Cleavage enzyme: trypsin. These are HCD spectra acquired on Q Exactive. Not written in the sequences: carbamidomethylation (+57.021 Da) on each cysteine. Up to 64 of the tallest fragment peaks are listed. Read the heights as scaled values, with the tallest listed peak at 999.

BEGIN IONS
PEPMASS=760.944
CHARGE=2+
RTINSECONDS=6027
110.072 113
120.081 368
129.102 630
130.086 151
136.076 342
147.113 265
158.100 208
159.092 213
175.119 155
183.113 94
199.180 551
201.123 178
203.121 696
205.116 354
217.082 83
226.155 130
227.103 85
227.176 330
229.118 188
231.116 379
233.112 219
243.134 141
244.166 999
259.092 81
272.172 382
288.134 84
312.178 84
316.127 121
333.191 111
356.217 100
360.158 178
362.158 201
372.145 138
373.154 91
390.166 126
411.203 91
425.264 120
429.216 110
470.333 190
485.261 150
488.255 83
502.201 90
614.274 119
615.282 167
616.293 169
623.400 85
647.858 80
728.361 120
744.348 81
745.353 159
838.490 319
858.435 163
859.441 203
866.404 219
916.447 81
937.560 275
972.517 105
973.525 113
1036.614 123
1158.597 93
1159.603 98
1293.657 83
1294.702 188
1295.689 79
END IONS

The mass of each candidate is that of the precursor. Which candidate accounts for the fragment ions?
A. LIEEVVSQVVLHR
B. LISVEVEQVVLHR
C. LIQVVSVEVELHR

A.

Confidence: firm
Annotated peaks: 175.12 [y(1)] | 312.18 [y(2)] | 425.26 [y(3)] | 623.40 [y(5)] | 838.49 [y(7)] | 937.56 [y(8)] | 1294.70 [y(11)] | 647.86 [y(11)²⁺] | 227.18 [b(2)] | 356.22 [b(3)] | 485.26 [b(4)] | 199.18 [a(2)] | 110.07 [immonium H]